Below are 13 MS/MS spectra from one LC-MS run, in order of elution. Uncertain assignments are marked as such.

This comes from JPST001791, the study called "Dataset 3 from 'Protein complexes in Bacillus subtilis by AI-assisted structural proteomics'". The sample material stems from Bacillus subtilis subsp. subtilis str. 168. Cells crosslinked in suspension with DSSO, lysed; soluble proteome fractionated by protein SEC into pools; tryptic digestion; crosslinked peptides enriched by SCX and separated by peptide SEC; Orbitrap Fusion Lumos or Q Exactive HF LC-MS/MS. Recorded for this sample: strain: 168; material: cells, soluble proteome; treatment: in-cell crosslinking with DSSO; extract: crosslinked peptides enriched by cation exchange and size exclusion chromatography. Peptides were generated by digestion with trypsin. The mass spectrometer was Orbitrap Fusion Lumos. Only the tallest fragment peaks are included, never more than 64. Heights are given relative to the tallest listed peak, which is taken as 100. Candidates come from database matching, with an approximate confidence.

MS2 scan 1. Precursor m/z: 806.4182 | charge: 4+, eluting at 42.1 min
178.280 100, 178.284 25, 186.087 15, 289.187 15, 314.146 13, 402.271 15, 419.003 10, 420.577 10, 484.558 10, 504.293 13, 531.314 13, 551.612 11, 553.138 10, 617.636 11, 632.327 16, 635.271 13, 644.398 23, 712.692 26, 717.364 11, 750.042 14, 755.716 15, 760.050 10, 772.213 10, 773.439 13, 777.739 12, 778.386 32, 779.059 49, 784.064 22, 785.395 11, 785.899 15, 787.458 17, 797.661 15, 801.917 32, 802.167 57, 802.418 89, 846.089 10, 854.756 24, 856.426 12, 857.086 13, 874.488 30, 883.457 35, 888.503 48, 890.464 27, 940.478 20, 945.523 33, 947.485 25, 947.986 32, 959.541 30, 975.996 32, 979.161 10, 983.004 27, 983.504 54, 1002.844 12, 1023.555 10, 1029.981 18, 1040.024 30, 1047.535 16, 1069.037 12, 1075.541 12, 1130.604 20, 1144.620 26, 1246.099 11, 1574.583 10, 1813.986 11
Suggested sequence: unidentified

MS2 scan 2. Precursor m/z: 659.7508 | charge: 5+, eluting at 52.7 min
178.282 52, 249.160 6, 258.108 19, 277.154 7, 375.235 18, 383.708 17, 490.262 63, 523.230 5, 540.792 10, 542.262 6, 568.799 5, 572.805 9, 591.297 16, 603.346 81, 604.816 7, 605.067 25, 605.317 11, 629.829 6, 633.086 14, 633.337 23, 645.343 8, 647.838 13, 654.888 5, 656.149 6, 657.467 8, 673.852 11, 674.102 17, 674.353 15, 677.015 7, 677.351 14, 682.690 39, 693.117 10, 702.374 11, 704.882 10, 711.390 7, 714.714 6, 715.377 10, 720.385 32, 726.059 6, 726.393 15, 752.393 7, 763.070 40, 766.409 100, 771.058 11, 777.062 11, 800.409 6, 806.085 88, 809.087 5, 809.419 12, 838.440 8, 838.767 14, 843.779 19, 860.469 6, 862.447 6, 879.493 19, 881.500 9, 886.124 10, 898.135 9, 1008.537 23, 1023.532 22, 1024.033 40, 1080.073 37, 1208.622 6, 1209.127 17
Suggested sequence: LYQHHQFQVIIKPSPDNIQELYLDSLR - 0.99
Precursor mass error: -0.6 ppm
Share of listed intensity explained: 64%
Residues whose order the peaks leave open: L1-Y2, Q3-V9, I11-S14, P15-N17, S25-R27
Peak identities: 766.409 y(6), 806.085 b(20)(3+), 603.346 y(5), 490.262 y(4), 1024.033 b(17)(2+) isotope, 763.070 b(19)(3+), 682.690 b(17)(3+), 1080.073 b(18)(2+), 720.385 b(18)(3+), 1008.537 y(8), 1023.532 b(17)(2+), 843.779 b(21)(3+), 258.108 int QE, 879.493 y(7), 375.235 y(3), 383.708 y(6)(2+), 591.297 b(9)(2+), 674.353 y(11)-NH3(2+) isotope, 647.838 b(10)(2+), 673.852 y(11)-NH3(2+), 898.135 b(22)(3+), 277.154 b(2), 249.160 a(2), 656.149 prec-H2O(5+), 860.469 b(14)(2+), 1208.622 b(20)(2+), 568.799 y(9)(2+)

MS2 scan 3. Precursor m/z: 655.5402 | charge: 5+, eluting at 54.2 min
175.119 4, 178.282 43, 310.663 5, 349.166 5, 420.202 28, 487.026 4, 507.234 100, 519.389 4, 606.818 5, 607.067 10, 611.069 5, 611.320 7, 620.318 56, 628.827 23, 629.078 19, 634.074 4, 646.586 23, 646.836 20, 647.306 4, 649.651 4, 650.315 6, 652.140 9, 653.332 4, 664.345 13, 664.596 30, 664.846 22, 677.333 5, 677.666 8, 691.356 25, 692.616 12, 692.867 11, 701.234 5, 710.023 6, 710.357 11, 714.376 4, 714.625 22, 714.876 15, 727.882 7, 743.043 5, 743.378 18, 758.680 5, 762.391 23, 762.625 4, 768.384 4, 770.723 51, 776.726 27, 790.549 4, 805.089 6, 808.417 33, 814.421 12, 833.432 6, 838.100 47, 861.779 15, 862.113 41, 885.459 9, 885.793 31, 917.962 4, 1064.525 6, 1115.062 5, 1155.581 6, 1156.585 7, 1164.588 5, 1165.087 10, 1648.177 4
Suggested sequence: LKEELNIPVMHDDQHGTAVVTLAAAISAC[+71.0371]R - 0.90
Peak identities: 507.234 y(4), 620.318 y(5), 838.100 b(23)(3+), 862.113 b(24)(3+) isotope, 420.202 y(3), 776.726 b(21)(3+), 691.356 y(6), 762.391 y(7), 861.779 b(24)(3+), 814.421 b(22)(3+), 710.357 b(19)(3+) isotope, 1165.087 b(21)(2+) isotope, 885.459 b(25)(3+), 652.140 prec-NH3(5+), 833.432 y(8), 1064.525 b(19)(2+), 1155.581 b(21)-H2O(2+), 710.023 b(19)(3+), 1164.588 b(21)(2+), 743.043 b(20)(3+), 310.663 y(5)(2+), 349.166 y(2), 175.119 y(1)

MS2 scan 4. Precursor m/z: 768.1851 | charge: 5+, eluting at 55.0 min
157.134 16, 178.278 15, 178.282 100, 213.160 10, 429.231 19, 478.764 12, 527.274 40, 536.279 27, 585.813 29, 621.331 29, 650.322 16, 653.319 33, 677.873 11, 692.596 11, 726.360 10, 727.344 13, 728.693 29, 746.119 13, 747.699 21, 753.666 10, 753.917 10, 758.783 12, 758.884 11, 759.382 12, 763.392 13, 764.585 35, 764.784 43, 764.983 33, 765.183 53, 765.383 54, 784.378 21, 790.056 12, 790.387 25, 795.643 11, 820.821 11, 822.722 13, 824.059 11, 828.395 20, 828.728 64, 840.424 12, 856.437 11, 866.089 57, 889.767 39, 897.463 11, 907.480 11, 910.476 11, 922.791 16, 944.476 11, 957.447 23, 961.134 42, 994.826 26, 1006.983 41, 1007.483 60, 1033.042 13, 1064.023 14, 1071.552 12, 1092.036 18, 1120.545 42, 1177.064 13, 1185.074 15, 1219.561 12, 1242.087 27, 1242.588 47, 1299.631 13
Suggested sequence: QM(ox)KPGSVIVDVAIDQGGIVETVDHITTHDQPTYEK - 0.90
Precursor mass error: -1.2 ppm
Share of listed intensity explained: 61%
Residues whose order the peaks leave open: Q1-I8, E20-I25, T26-D29, Q30-K35
Peak identities: 1007.483 y(17)(2+) isotope, 866.089 y(23)(3+), 765.383 y(6), 765.183 prec-NH3(5+) 2nd isotope, 1242.588 y(22)(2+) isotope, 764.784 prec-NH3(5+), 961.134 y(26)(3+), 1120.545 y(20)(2+), 1006.983 y(17)(2+), 527.274 b(10)-H2O(2+), 889.767 y(24)(3+), 764.585 prec-H2O(5+), 764.983 prec-NH3(5+) isotope, 621.331 b(12)(2+), 585.813 b(11)(2+), 1242.087 y(22)(2+), 536.279 b(10)(2+), 790.387 y(21)(3+) isotope, 957.447 y(16)(2+), 828.395 y(22)(3+), 429.231 b(8)(2+), 1092.036 y(19)(2+), 922.791 y(25)(3+), 727.344 b(7)-NH3, 840.424 b(8)-NH3, 790.056 y(21)(3+), 478.764 b(9)(2+), 1071.552 b(10), 1219.561 y(10), 677.873 b(13)(2+), 856.437 b(17)(2+), 213.160 int VI, 726.360 b(7)-H2O

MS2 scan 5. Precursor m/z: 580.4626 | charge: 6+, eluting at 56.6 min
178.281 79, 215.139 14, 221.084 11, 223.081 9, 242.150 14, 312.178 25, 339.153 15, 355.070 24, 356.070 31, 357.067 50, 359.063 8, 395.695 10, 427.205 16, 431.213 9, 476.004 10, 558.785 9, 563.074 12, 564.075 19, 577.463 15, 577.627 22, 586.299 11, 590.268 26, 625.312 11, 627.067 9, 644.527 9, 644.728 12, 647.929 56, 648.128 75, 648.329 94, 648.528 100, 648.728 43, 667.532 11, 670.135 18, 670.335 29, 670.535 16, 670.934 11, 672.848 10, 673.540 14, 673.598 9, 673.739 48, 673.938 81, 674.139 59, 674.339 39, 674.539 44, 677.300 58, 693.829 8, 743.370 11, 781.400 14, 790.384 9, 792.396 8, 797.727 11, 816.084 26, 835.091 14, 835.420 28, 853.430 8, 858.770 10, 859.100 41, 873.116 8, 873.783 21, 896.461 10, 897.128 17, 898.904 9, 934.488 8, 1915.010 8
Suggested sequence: unknown

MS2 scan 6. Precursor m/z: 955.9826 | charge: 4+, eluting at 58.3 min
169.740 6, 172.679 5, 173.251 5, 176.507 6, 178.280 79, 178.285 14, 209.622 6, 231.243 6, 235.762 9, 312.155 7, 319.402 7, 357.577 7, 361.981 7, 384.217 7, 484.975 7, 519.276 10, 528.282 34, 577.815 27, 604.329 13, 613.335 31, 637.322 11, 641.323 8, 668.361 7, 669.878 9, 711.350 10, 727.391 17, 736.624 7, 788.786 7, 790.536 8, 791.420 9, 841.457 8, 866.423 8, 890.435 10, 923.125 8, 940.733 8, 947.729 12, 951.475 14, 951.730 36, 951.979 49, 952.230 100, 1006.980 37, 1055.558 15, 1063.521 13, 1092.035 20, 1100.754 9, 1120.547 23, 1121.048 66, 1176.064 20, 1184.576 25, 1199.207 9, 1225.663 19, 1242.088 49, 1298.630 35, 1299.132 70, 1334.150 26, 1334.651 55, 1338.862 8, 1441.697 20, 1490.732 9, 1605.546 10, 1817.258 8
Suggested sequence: QMKPGSVIVDVAIDQGGIVETVDHITTHDQPTYEK - 0.90
Precursor mass error: +0.6 ppm
Share of listed intensity explained: 67%
Residues whose order the peaks leave open: Q1-I8, V9-D10, V19-Q30, P31-K35
Peak identities: 952.230 prec-NH3(4+) 2nd isotope, 1299.132 y(23)(2+) isotope, 1334.651 y(24)(2+) isotope, 1242.088 y(22)(2+), 951.979 prec-NH3(4+) isotope, 1006.980 y(17)(2+), 951.730 prec-NH3(4+), 1298.630 y(23)(2+), 528.282 b(10)(2+), 613.335 b(12)(2+), 577.815 b(11)(2+), 1334.150 y(24)(2+), 1184.576 y(21)(2+), 1120.547 y(20)(2+), 1176.064 y(21)-NH3(2+), 1092.035 y(19)(2+), 1225.663 b(12), 727.391 b(14)(2+), 1055.558 b(10), 951.475 prec-H2O(4+), 1063.521 y(18)(2+), 604.329 b(12)-H2O(2+), 637.322 y(5), 711.350 b(7)-NH3, 519.276 b(10)-H2O(2+), 669.878 b(13)(2+), 1490.732 y(27)(2+), 791.420 b(15)(2+), 841.457 b(8)

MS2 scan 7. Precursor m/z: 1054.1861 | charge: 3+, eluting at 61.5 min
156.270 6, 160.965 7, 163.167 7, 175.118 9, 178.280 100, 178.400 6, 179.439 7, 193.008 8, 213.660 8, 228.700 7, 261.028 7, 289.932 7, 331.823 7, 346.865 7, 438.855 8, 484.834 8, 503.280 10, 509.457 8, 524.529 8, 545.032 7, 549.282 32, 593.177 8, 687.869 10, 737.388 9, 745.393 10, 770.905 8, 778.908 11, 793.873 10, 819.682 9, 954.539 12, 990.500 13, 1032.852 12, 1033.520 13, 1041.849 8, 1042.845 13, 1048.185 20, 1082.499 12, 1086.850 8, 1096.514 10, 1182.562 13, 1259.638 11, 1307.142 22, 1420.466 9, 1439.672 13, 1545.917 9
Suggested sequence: not identified

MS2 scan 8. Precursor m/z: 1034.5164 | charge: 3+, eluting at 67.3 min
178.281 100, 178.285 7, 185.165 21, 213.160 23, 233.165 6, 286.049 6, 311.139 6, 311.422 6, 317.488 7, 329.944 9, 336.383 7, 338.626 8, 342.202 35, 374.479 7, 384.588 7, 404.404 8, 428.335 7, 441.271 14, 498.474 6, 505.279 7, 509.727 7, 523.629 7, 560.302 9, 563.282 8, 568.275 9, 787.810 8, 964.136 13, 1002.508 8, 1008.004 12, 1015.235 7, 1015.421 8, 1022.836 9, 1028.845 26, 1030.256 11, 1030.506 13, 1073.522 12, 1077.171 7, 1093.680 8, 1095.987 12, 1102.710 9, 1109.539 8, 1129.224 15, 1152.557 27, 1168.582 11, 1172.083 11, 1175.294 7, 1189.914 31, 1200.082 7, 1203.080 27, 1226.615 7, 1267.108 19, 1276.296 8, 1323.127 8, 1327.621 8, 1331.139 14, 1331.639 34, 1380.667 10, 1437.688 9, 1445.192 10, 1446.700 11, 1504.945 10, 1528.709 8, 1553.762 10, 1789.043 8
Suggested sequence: LVEVQQTSAMLTTFNEVDM(ox)TAVM(ox)NLRK - 0.80; alternatively LVEVQQTSAM(ox)LTTFNEVDM(ox)TAVMNLRK - 0.05; alternatively something else - 0.15
The site of the modification is ambiguous.
Peak identities for the first candidate: 342.202 b(3), 1331.639 y(23)(2+) isotope, 1203.080 y(21)(2+), 1152.557 y(20)(2+), 1028.845 prec-NH3(3+), 213.160 b(2), 185.165 a(2), 1267.108 y(22)(2+), 441.271 b(4), 1331.139 y(23)(2+), 1008.004 y(17)(2+), 1073.522 y(18)(2+), 1380.667 y(24)(2+), 1445.192 y(25)(2+)

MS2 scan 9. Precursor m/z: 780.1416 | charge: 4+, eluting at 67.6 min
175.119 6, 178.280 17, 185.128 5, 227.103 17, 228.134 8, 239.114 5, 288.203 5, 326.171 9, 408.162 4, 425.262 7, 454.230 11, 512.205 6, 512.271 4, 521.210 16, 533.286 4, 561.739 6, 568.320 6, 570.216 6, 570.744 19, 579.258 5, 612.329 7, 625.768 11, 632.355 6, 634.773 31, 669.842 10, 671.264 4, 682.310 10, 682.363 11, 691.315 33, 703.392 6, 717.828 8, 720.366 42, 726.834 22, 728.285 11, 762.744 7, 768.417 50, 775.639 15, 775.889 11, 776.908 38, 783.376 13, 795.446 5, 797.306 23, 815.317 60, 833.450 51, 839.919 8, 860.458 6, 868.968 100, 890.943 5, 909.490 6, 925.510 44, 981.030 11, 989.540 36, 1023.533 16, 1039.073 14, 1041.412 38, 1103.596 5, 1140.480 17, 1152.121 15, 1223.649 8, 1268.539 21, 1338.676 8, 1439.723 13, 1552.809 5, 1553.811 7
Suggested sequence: unassigned

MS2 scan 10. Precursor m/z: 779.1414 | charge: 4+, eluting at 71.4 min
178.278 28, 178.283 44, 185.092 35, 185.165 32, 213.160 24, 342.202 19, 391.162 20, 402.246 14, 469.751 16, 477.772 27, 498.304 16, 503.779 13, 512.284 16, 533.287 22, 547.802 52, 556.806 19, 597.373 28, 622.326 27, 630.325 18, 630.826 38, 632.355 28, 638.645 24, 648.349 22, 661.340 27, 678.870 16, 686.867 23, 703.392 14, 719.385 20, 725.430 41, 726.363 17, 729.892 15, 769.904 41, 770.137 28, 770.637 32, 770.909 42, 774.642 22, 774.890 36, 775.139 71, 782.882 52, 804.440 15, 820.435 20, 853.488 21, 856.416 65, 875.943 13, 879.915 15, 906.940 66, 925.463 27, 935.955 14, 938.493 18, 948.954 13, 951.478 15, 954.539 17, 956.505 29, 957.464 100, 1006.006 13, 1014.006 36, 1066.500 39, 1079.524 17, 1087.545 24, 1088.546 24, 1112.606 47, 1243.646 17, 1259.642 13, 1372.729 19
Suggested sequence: RLVEVQQTSAMLTTFNEVDM(ox)TAVMNLR - 0.90; alternatively RLVEVQQTSAMLTTFNEVDMTAVM(ox)NLR - 0.05
The site of the modification is ambiguous.
Precursor mass error: +0.3 ppm
Share of listed intensity explained: 40%
Residues whose order the peaks leave open: R1-E4, S9-A10, T13-V18, N25-R27
Peak identities for the first candidate: 775.139 prec-NH3(4+) isotope, 547.802 b(10)-H2O(2+), 1112.606 b(10), 770.909 b(14)-H2O(2+), 725.430 b(6), 1066.500 y(9), 774.890 prec-NH3(4+), 597.373 b(5), 632.355 y(5), 477.772 b(8)(2+), 622.326 b(11)(2+), 533.287 y(4), 774.642 prec-H2O(4+), 853.488 b(7), 391.162 int FNE, 556.806 b(10)(2+), 342.202 int LVE, 954.539 b(8), 1243.646 b(11), 512.284 b(9)-H2O(2+), 498.304 b(4), 678.870 b(12)(2+), 951.478 y(8), 804.440 y(7), 703.392 y(6), 935.955 y(16)(2+), 402.246 y(3)

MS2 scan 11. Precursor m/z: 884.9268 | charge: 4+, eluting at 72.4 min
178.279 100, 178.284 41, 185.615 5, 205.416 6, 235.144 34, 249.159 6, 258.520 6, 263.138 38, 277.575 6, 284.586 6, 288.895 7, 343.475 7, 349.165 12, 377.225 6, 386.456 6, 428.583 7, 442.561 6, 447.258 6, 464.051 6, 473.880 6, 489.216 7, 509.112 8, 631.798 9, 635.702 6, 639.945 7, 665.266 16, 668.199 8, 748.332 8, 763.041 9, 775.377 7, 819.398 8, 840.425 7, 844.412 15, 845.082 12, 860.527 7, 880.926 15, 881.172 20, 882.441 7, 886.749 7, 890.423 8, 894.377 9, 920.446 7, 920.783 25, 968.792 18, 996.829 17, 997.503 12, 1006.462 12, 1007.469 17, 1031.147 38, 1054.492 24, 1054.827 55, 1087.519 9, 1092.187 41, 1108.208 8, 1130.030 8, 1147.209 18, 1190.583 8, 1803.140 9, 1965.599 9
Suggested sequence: VYLAADPDREGEAIAWHLAHSLDLDLNSDC[+71.0371]R - 0.90
Peak identities: 1054.827 y(28)(3+) isotope, 1092.187 y(29)(3+), 263.138 b(2), 235.144 a(2), 1054.492 y(28)(3+), 968.792 y(25)(3+), 665.266 y(5), 844.412 b(23)(3+), 1006.462 y(8), 349.165 y(2), 890.423 y(15)(2+), 920.446 b(25)(3+), 447.258 b(4)

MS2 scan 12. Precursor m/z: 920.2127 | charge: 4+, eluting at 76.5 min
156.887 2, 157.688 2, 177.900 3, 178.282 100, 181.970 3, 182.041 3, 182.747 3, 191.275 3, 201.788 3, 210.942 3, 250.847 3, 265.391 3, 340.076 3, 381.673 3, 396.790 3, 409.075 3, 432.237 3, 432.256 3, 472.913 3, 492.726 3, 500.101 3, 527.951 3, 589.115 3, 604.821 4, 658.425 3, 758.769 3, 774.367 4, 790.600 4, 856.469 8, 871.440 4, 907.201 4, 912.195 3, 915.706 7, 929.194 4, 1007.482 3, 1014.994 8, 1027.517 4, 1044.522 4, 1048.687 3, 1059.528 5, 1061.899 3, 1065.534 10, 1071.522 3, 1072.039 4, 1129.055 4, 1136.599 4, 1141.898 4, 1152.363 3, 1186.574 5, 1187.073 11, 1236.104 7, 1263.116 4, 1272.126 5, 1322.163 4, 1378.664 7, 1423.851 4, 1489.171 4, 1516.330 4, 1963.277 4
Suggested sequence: no reliable match

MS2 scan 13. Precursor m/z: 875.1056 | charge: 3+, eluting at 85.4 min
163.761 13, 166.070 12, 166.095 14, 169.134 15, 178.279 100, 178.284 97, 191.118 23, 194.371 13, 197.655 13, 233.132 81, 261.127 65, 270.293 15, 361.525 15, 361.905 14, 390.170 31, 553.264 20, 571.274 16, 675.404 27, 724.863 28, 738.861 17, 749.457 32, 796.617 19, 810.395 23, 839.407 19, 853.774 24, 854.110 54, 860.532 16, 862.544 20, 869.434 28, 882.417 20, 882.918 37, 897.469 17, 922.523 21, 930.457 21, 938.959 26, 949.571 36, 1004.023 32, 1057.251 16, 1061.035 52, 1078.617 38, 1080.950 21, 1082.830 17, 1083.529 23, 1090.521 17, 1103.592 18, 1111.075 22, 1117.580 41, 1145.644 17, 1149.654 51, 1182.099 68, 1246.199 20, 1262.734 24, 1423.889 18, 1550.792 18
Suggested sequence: LM[+15.9949]ELQMNKRQAADLTDSVTC[+71.0371]LR - 0.55; alternatively something else - 0.45
Peak identities: 233.132 a(2), 1182.099 y(20)(2+), 261.127 b(2), 854.110 prec-CH4SO(3+) isotope, 1061.035 y(18)(2+), 1117.580 y(19)(2+), 390.170 b(3), 869.434 prec-NH3(3+), 853.774 prec-CH4SO(3+)